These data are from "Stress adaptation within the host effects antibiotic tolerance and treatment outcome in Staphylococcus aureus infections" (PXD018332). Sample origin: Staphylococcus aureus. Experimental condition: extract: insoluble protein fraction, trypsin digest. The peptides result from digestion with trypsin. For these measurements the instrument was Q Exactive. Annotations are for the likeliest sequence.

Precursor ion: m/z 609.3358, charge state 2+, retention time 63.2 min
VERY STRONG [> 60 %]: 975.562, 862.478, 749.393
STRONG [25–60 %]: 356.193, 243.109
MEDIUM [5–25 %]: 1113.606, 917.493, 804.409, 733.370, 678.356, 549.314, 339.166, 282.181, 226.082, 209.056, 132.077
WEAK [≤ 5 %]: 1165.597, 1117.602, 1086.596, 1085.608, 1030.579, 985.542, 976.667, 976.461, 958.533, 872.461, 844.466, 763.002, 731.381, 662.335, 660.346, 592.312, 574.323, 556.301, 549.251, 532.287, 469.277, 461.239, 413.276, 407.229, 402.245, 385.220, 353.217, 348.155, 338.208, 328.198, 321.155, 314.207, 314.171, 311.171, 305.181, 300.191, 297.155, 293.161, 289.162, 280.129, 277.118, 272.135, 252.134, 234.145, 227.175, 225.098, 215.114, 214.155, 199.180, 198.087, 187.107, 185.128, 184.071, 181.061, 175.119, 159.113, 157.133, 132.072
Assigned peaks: y1 +R 175.12, y2 +N 289.16, y3 +L 402.25, y4 +F 549.31, y5 +E 678.36, y6 +A 749.39, y7 +L 862.48, y8 +I 975.56, b2 +NQ 243.11, b3 +I 356.19, b4 +L 469.28, y2-17 272.14, y3-17 385.22, y4-17 532.29, y5-18 660.35, y6-18 731.38, y7-18 844.47, y8-17 958.53, y9-18 1085.61, y9-17 1086.60, b2-18 225.10, b2-17 226.08, b3-17 339.17, a2 215.11, a3 328.20, LA-28 internal 157.13, LA internal 185.13, IL-28 internal 199.18, IL internal 227.18, EF internal 277.12, LAE internal 314.17, AEF internal 348.16, LAEF internal 461.24
Call: NQILAEFLNR
How sure: 99%
Modifications: none
Theoretical neutral mass: 1216.6564 Da
Cleavages seen: 8 of 9
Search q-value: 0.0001
Precursor neutral mass: 1216.657 Da